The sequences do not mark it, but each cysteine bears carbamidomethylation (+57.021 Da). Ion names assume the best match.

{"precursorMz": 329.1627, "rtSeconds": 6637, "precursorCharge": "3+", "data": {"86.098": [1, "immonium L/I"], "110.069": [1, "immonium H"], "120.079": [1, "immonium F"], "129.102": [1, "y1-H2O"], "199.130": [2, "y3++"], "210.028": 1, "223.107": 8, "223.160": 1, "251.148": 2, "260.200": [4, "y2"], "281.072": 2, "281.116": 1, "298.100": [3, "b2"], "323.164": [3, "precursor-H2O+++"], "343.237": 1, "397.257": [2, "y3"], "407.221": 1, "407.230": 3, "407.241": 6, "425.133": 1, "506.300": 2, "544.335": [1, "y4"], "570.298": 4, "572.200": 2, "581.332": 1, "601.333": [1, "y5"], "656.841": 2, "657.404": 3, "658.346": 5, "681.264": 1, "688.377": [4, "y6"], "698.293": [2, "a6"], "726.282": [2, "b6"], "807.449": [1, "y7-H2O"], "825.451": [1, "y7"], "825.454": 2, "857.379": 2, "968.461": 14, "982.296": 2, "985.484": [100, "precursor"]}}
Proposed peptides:
- CHSGFHLK, probability 90%
Modifications: only the fixed ones; Elemental formula: C43H64N14O11S; Monoisotopic mass: 984.4600 Da; Bond coverage: 6 of 7; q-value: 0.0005; Order taken from the database: L7-K8

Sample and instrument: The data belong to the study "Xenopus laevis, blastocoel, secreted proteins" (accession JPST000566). Organism(s): Xenopus laevis. Peptides were generated by digestion with trypsin.